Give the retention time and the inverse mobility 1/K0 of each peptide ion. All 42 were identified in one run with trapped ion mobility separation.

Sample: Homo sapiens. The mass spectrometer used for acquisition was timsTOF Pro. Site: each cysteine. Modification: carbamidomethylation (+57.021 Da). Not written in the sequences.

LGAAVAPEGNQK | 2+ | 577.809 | 24.7 min | 0.890
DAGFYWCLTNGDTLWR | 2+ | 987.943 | 95.2 min | 1.133
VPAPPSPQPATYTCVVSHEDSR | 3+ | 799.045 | 48.9 min | 1.057
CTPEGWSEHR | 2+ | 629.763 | 21.1 min | 0.911
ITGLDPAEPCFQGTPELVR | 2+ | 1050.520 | 72.3 min | 1.197
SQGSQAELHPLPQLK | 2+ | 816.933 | 42.4 min | 1.108
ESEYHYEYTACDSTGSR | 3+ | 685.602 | 31.3 min | 0.868
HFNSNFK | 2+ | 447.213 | 13.0 min | 0.801
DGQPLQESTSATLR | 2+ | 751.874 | 40.0 min | 1.012
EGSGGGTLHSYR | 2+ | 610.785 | 14.4 min | 0.904
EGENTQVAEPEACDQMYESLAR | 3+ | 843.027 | 58.6 min | 0.957
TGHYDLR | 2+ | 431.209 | 12.2 min | 0.798
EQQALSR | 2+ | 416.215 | 3.7 min | 0.775
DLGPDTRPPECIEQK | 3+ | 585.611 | 40.3 min | 0.805
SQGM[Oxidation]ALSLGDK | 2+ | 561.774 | 30.3 min | 0.873
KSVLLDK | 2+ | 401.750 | 15.4 min | 0.760
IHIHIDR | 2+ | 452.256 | 21.7 min | 0.812
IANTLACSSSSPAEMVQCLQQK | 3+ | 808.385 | 65.8 min | 1.037
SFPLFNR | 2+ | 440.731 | 55.6 min | 0.787
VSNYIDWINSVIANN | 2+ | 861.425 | 103.8 min | 1.067
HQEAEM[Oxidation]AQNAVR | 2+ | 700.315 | 14.5 min | 0.938
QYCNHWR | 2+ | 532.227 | 14.7 min | 0.851
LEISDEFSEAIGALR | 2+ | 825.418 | 89.6 min | 1.042
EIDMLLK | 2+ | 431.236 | 53.8 min | 0.813
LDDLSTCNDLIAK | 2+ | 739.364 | 47.7 min | 1.012
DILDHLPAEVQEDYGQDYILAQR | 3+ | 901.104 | 84.9 min | 0.977
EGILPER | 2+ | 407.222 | 34.0 min | 0.764
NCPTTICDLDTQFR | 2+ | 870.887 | 58.0 min | 1.083
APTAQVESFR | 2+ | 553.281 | 33.9 min | 0.885
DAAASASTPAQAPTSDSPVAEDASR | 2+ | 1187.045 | 41.3 min | 1.234
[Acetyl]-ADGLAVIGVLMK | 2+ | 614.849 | 96.5 min | 0.962
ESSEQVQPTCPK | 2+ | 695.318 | 21.6 min | 0.950
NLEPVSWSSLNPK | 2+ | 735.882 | 63.0 min | 1.034
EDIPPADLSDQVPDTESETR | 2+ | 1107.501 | 56.4 min | 1.222
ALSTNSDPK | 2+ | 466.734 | 10.4 min | 0.817
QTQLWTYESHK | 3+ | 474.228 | 35.2 min | 0.770
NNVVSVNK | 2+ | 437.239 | 17.2 min | 0.771
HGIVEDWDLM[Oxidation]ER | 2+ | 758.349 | 51.5 min | 1.022
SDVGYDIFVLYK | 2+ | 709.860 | 82.7 min | 0.977
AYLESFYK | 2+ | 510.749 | 50.2 min | 0.867
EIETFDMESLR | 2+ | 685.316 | 63.3 min | 0.967
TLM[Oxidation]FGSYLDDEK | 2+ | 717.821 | 60.1 min | 1.013